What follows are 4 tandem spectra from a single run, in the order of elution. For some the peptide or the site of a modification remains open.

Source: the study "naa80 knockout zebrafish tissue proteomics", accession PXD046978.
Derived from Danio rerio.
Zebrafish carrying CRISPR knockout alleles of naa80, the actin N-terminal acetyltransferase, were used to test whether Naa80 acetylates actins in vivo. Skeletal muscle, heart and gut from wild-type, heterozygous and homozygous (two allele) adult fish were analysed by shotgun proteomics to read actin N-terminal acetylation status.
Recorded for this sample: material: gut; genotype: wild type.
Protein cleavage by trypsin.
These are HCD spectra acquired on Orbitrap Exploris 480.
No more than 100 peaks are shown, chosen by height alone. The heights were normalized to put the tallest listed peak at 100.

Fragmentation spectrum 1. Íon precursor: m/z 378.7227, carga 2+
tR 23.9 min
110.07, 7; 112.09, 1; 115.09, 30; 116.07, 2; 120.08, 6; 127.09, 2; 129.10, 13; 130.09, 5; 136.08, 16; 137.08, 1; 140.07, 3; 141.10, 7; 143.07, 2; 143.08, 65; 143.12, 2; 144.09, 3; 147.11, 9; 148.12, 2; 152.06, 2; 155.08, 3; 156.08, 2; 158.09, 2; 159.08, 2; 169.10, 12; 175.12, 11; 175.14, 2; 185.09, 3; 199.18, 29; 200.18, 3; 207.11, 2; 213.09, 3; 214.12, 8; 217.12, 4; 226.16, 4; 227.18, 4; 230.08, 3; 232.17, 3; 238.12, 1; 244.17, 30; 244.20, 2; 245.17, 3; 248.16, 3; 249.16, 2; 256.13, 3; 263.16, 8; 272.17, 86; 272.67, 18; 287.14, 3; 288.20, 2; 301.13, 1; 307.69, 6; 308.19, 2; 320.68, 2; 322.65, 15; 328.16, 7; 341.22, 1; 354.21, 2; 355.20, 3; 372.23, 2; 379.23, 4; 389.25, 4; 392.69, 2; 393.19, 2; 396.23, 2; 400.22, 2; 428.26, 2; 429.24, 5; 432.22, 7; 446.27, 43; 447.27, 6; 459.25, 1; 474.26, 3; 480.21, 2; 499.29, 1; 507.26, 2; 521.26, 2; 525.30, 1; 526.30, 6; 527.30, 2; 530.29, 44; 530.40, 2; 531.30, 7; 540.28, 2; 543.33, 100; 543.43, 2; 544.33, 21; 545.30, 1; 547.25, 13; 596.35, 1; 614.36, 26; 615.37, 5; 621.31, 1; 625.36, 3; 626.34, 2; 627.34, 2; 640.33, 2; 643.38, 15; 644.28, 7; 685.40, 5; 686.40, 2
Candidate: AAAPGTIR
Assignment confidence: 99%
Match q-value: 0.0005 | From protein: Nucleoside diphosphate kinase (nme4, A0AB40E4T4)
Peak identities:
R-NH3 immonium	112.09
a2	115.09
PG-CO internal	127.09
AP-CO internal	141.10
b2	143.08
b2 M+1	144.09
PG internal	155.08
y1-NH3	158.09
GT internal	159.08
AP internal	169.10
y1	175.12
b3	214.12
PGT-H2O internal	238.12
PGT internal	256.13
y5-H2O++	263.16
y5++	272.17
y5++ M+1	272.67
y2	288.20
y6++	307.69
y6++ M+1	308.19
y3-NH3	372.23
y3	389.25
y4-H2O	428.26
y4-NH3	429.24
y4	446.27
y4 M+1	447.27
y5-NH3	526.30
y5	543.33
y5 M+1	544.33
y6-H2O	596.35
y6	614.36
y6 M+1	615.37
y7	685.40
y7 M+1	686.40

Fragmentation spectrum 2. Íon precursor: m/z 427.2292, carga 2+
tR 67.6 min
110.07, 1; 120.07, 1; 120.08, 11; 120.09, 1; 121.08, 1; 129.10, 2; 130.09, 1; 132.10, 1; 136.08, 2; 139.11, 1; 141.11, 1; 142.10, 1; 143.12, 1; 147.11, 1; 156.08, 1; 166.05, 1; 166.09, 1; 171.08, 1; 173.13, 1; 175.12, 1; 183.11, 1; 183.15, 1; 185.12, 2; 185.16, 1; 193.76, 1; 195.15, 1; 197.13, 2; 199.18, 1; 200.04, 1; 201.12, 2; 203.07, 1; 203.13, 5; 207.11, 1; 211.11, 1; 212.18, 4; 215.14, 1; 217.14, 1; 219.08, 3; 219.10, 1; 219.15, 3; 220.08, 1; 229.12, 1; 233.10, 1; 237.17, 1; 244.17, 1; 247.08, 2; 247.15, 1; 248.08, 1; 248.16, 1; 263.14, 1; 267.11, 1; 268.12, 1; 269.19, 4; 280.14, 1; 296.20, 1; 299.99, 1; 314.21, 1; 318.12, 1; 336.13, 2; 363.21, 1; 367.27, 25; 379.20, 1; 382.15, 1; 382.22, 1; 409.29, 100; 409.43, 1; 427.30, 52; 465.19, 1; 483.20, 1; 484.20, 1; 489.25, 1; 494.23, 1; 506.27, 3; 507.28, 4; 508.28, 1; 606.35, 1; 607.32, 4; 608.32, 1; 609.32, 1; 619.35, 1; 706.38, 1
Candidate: FVIDMTK
Assignment confidence: 90%
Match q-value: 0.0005 | From protein: Uricase (uox, Q6DG85)
Peak identities:
F immonium	120.08
F immonium M+1	121.08
y1-H2O	129.10
y1-NH3	130.09
y1	147.11
a2	219.15
b2	247.15
y2	248.16
y3	379.20
y4	494.23
y5	607.32
y5 M+1	608.32
y6	706.38

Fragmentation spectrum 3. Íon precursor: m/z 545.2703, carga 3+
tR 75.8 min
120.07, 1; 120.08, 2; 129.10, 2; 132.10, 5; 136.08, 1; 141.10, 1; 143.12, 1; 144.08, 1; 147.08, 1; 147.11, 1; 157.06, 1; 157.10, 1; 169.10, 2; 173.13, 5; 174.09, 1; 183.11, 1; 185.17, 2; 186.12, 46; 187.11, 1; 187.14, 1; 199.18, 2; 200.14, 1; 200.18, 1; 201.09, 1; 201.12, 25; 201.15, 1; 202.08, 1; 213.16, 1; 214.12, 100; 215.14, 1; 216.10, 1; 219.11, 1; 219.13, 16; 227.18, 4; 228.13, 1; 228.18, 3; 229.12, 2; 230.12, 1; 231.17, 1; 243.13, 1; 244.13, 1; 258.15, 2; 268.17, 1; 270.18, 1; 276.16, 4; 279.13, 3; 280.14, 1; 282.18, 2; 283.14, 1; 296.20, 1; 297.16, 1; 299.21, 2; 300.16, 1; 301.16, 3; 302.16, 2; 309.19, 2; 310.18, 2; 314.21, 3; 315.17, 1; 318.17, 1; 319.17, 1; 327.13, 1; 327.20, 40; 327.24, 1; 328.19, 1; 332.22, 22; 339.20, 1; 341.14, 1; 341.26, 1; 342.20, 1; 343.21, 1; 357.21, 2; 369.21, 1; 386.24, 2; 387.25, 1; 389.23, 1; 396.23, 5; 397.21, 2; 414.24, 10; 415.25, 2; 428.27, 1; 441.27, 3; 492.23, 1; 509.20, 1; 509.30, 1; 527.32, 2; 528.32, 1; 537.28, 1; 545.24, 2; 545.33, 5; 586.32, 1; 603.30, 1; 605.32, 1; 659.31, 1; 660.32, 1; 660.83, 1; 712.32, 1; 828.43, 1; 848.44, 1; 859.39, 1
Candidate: NSLNDEIDKITDEK
Assignment confidence: 80%
Other possibilities: other, 20%
Peak identities:
y1-H2O	129.10
y1	147.11
a2	174.09
b2	202.08
y2-H2O	258.15
y2	276.16
b3-H2O	297.16
b3	315.17
y4	492.23
y9-NH3++	537.28
y10++	603.30
y5	605.32
y11++	660.32
y11++ M+1	660.83
y7	848.44

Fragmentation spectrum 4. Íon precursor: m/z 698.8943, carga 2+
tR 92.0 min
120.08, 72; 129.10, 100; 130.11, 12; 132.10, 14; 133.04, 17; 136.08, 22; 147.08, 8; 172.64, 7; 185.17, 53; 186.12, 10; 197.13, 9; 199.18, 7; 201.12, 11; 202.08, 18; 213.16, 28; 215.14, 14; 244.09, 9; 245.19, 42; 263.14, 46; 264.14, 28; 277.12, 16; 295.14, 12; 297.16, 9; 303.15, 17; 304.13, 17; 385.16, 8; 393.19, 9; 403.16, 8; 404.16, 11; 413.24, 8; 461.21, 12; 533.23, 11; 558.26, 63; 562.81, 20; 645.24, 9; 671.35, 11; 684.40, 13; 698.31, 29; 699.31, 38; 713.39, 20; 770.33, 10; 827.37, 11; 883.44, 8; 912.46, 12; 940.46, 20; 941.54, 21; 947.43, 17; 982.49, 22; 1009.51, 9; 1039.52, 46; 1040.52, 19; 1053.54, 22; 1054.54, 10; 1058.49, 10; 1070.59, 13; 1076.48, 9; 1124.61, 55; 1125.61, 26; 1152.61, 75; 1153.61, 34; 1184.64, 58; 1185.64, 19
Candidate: VLNETRPGDGILL
Assignment confidence: 99%
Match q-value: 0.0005 | From protein: carbonyl reductase (NADPH) (cbr1l, A0A8N7UZW2)
Peak identities:
y1	132.10
a2	185.17
b2	213.16
y2	245.19
y7	684.40
b6	713.39
y9	941.54
b9	982.49
b10	1039.52
b10 M+1	1040.52
y10	1070.59
a11	1124.61
a11 M+1	1125.61
b11	1152.61
b11 M+1	1153.61
y11	1184.64
y11 M+1	1185.64